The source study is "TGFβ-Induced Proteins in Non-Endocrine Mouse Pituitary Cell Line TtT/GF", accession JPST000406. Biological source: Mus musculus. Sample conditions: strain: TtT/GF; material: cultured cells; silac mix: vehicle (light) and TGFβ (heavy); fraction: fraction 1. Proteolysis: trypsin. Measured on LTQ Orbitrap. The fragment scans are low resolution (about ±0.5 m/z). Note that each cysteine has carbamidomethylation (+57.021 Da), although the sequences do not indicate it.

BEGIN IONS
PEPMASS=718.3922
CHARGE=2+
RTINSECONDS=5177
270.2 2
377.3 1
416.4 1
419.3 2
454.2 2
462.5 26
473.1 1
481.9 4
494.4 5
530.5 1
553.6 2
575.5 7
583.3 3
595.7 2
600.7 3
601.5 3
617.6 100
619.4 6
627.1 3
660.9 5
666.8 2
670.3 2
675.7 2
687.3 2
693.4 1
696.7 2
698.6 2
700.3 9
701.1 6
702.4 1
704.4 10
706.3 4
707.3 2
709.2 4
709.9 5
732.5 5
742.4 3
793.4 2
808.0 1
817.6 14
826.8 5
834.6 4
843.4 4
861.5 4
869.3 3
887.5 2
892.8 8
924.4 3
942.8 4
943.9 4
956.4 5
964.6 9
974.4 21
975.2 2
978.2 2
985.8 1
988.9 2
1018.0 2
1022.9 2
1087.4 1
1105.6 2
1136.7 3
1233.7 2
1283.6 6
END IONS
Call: DSPGDFLELPIVK[+6.0201] [secure]
Theoretical neutral mass: 1434.7702 Da
Intensity explained: 61%
Bond coverage: 9 of 12
Protein match: Nuclear pore complex protein Nup98-Nup96 (Nup98, Q6PFD9)
Protein positions: 1254-1266
Species: Mus musculus
Order not shown by the fragments: G4-D5, P10-V12
Ions assigned:
m/z 462.5: y(4)
m/z 575.5: y(5)
m/z 617.6: y(11)(2+)
m/z 619.4: b(6)
m/z 660.9: y(12)(2+)
m/z 704.4: y(6)
m/z 732.5: b(7)
m/z 817.6: y(7)
m/z 843.4: b(8)-H2O
m/z 861.5: b(8)
m/z 964.6: y(8)
m/z 974.4: b(9)
m/z 1136.7: y(10)
m/z 1283.6: b(12)